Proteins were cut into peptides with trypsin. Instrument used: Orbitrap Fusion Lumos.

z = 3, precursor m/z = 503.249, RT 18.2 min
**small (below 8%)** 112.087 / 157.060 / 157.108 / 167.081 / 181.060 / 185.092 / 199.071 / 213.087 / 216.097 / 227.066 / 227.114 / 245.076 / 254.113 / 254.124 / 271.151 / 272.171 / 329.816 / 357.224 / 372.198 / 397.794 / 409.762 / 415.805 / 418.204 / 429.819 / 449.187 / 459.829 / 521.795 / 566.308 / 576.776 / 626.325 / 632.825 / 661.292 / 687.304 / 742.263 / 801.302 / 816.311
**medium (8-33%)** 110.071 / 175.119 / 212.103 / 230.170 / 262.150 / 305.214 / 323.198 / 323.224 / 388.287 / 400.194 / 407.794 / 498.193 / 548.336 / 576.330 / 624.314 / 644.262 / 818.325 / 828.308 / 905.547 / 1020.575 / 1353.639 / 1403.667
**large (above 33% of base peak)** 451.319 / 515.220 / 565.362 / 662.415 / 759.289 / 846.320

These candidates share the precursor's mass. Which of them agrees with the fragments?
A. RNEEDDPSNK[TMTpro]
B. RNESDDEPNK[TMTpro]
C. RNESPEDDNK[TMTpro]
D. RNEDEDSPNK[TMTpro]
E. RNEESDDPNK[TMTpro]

D (RNEDEDSPNK[TMTpro]).

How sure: very high
Fragment ions: 451.32 [y1 +K[TMTpro]]; 565.36 [y2 +N]; 662.42 [y3 +P]; 271.15 [b2 +RN]; 400.19 [b3 +E]; 515.22 [b4 +D]; 644.26 [b5 +E]; 759.29 [b6 +D]; 846.32 [b7 +S]; 548.34 [y2-NH3]; 323.20 [y3-NH3 2+]; 254.12 [b2-NH3]; 498.19 [b4-NH3]; 742.26 [b6-NH3]; 828.31 [b7-H2O]; 372.20 [a3]; 818.33 [a7]; 167.08 [SP-H2O internal]; 185.09 [SP internal]; 212.10 [PN internal]; 227.07 [ED-H2O internal]; 245.08 [ED internal]; 112.09 [immonium R-NH3]; 305.21 [whole tag]